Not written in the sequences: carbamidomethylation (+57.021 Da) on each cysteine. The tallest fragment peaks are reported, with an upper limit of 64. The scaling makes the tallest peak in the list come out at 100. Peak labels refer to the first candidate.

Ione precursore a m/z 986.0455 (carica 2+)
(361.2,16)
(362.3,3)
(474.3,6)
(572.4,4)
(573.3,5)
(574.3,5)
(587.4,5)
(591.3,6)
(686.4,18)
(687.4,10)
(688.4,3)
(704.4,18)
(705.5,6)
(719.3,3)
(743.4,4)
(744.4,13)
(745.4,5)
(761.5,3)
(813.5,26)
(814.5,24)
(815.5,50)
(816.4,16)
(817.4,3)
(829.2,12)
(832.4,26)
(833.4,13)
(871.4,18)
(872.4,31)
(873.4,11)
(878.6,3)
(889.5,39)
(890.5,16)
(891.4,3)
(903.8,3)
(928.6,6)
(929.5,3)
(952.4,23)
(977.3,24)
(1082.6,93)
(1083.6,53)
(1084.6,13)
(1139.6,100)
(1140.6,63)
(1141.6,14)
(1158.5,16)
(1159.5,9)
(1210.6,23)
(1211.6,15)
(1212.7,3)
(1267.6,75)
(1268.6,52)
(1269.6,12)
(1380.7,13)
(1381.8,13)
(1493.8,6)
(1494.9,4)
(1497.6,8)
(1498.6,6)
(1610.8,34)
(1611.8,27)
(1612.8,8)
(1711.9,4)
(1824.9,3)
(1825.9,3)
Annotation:
361.2  y3
362.3  y3 M+1
474.3  y4
573.3  b5-18
587.4  y5
591.3  b5
686.4  b6-18
704.4  b6
705.5  b6 M+1
743.4  b7-18
744.4  b7-17
745.4  b7-17 M+1
761.5  b7
813.5  y7
815.5  b8-17
816.4  b8-17 M+1
829.2  y16^2
832.4  b8
833.4  b8 M+1
871.4  b9-18
872.4  b9-17
873.4  b9-17 M+1
878.6  y17^2
889.5  b9
890.5  b9 M+1
928.6  y8
929.5  y8 M+1
977.3  prec-18^2
1082.6  y10
1083.6  y10 M+1
1139.6  y11
1140.6  y11 M+1
1158.5  b12
1159.5  b12 M+1
1210.6  y12
1211.6  y12 M+1
1267.6  y13
1268.6  y13 M+1
1380.7  y14
1381.8  y14 M+1
1493.8  y15
1494.9  y15 M+1
1497.6  b15
1498.6  b15 M+1
1610.8  b16
1611.8  b16 M+1
1711.9  b17
1824.9  b18
1825.9  b18 M+1
Peptide: NTVYLIGAGPGDPELITLK
Certainty: 99%
Molecular formula: C90H147N21O28; Matched intensity: 88%; Backbone bonds with an ion: 15 of 18; Order taken from the database: N1-T2, P10-G11, P13-E14

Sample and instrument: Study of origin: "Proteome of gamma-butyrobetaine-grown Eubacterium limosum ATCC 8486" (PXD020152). Material from Eubacterium limosum was analysed. Sample details: strain: ATCC 8486; genome: CP019962.1; material: cells; treatment: gamma-butyrobetaine as growth substrate; dose: 50 mM; medium: defined anaerobic low salt medium. Enzyme: trypsin. Tandem mass spectra were obtained on Orbitrap Fusion. Fragments were measured at unit resolution, so match them within 0.5 m/z.